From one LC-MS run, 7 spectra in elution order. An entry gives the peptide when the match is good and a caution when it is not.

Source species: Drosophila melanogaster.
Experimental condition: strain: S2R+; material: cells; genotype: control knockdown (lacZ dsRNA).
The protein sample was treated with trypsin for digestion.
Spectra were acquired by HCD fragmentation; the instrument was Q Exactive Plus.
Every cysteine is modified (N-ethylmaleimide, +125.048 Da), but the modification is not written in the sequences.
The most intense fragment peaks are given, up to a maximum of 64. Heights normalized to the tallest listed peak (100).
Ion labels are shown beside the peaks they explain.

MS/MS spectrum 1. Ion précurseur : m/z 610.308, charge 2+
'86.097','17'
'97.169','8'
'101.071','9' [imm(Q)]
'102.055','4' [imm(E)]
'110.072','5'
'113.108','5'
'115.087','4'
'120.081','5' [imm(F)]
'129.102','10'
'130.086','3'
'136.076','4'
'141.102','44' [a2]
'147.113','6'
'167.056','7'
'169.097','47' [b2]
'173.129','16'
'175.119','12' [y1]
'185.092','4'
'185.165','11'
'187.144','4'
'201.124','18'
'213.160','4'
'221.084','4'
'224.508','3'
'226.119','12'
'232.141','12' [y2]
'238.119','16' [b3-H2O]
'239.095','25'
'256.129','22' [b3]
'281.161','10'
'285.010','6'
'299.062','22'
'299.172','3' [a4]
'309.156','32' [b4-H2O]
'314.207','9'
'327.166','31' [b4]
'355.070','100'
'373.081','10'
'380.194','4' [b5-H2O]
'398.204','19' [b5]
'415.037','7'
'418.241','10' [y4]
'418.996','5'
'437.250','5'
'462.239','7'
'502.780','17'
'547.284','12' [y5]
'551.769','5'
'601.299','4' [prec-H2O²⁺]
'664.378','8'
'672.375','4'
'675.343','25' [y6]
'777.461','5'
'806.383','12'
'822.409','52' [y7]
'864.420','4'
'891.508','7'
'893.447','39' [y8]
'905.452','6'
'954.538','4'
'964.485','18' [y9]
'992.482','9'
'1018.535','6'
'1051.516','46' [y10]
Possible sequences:
1. (+26)-AASAAFQESVGR - 75%
Precursor neutral mass: 1218.601 Da

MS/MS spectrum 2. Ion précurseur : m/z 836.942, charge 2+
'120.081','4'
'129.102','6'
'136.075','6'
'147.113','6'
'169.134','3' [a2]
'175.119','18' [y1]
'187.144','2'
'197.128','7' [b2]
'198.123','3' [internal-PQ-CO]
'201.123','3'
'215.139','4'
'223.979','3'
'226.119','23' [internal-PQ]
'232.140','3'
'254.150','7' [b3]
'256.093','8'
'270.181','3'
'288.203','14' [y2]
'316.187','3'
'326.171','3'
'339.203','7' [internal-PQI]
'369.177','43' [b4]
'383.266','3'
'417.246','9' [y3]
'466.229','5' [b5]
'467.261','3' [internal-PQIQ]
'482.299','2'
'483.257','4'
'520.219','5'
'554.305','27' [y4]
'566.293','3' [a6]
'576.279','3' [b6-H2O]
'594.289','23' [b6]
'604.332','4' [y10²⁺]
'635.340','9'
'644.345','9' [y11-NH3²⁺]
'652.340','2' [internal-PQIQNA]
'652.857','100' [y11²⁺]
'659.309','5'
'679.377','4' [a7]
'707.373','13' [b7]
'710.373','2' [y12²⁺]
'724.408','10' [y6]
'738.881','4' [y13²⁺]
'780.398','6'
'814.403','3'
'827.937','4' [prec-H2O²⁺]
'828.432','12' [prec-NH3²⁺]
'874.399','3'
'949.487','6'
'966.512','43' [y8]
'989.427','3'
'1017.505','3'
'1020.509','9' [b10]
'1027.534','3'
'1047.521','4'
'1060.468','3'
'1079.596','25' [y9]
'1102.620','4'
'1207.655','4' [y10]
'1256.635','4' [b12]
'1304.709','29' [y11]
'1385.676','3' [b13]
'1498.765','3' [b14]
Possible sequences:
1. (+26)-LGGDPQIQNAVHEIR - 80%
Precursor neutral mass: 1671.869 Da

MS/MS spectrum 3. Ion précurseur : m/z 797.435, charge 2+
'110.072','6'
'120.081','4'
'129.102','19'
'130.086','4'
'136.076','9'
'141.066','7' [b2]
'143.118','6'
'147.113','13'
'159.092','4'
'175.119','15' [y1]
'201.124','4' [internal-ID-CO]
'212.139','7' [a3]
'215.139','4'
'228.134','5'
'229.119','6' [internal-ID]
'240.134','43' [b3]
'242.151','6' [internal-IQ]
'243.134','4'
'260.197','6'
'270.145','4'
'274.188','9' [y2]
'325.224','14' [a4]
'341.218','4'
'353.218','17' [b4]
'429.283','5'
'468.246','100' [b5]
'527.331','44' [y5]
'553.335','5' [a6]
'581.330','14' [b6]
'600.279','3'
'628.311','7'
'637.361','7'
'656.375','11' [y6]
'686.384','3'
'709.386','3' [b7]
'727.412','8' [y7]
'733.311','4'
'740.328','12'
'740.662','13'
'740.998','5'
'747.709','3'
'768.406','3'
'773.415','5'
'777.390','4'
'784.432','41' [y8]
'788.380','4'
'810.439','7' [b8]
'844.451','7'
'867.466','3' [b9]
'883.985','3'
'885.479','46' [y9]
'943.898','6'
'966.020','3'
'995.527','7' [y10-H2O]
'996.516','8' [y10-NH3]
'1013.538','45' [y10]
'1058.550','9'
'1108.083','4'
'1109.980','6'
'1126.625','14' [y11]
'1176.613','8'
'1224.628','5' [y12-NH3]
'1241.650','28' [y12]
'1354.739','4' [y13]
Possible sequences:
1. (+26)-GGVIDIQTGAEPGVVR - 90%
Precursor neutral mass: 1592.855 Da

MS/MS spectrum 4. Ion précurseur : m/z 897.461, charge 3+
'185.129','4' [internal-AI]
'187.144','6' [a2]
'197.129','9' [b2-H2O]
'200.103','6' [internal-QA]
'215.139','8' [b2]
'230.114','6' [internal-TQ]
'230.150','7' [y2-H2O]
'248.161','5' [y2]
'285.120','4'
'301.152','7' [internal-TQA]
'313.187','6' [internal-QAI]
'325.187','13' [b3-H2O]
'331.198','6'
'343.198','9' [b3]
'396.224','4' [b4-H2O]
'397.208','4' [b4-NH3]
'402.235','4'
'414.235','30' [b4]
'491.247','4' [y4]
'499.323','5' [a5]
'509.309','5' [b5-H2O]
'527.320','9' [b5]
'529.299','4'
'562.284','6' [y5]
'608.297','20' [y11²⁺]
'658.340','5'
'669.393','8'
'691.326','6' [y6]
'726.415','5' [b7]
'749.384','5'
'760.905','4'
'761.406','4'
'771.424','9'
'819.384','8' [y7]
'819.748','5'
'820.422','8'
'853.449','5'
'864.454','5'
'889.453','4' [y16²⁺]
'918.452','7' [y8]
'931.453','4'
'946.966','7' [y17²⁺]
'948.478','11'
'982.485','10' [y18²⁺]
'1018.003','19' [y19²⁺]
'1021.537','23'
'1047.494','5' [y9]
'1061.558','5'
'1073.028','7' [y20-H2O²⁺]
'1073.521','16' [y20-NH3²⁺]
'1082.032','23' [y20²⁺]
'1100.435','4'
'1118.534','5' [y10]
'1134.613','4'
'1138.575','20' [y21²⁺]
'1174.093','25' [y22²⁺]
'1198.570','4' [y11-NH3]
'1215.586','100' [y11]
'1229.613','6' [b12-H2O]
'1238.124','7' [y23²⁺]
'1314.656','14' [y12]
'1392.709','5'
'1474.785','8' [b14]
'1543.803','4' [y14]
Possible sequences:
1. LTQAIQAADYATKVPAEVQEANETK with an M+1 precursor - 99%
Precursor neutral mass: 2689.361 Da (M+1 peak)

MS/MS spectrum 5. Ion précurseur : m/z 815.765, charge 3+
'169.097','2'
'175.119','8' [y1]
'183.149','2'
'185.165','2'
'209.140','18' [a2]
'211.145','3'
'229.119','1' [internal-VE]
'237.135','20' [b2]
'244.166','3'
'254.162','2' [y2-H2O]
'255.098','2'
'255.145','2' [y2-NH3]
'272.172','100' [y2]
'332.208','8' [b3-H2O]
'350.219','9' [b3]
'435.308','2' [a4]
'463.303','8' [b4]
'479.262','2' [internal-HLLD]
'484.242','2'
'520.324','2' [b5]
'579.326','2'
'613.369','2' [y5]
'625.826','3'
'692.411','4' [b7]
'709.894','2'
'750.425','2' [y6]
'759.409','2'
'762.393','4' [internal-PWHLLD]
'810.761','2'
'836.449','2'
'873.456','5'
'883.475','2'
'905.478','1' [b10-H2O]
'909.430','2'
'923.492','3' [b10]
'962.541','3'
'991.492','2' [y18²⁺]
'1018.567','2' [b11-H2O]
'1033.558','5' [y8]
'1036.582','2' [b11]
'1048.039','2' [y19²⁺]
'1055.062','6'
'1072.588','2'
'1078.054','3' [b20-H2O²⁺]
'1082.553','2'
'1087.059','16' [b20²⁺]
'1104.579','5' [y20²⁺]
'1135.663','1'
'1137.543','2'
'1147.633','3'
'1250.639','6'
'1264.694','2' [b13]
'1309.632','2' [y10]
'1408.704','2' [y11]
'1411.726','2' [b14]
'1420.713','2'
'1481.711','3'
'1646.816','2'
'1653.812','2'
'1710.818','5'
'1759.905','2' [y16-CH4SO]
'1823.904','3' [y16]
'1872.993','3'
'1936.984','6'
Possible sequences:
1. HVLIGTASGSIVEM(ox)PWHLLDPR with an M+1 precursor - 99%
Precursor neutral mass: 2444.273 Da (M+1 peak)

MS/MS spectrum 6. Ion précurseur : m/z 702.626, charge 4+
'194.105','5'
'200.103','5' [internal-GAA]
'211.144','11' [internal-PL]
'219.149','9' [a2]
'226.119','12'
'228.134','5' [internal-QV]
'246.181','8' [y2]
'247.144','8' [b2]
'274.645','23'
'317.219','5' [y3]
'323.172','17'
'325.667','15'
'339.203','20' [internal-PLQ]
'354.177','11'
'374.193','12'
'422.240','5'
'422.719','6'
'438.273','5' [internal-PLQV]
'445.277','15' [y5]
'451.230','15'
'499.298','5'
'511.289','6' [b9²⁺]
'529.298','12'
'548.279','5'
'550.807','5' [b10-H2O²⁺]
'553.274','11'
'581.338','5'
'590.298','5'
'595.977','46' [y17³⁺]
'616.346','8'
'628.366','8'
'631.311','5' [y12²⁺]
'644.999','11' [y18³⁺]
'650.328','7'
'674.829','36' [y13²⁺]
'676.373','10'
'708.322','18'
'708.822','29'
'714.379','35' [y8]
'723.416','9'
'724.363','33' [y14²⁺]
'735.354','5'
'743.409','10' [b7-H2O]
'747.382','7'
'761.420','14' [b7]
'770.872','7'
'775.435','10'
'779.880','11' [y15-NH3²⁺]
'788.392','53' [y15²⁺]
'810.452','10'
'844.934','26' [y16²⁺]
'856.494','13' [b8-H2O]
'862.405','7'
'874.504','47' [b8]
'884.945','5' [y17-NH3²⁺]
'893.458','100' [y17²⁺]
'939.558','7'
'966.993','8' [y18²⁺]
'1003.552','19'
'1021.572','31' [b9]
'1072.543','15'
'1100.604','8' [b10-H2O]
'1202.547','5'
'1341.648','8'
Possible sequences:
1. FVVKDATLFPLQVSFERDPGDGAAVK with an M+1 precursor - 99%
Precursor neutral mass: 2806.475 Da (M+1 peak)

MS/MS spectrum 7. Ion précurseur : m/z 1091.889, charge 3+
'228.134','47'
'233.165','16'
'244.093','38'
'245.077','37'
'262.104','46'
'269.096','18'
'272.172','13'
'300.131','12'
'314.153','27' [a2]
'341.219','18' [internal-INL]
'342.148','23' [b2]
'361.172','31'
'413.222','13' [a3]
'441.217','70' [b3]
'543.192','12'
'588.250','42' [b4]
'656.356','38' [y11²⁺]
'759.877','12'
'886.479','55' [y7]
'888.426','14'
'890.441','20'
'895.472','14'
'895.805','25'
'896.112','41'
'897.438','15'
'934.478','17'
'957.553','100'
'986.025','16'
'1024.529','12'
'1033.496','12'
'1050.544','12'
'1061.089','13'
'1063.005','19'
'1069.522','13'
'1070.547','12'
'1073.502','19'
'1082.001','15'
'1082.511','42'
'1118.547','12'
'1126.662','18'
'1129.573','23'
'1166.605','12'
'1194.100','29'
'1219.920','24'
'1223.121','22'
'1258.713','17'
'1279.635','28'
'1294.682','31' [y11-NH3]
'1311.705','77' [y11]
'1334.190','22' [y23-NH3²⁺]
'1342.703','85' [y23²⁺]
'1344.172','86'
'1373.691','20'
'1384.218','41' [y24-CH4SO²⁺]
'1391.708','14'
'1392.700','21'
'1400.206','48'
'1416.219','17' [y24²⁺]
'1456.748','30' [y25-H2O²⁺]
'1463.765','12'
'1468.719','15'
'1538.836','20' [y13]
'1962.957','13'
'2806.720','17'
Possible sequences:
1. CIVM(ox)PPQWGTHQTINLPNTLPTHQYLK with an M+2 precursor - 60%
Precursor neutral mass: 3272.645 Da (M+2 peak)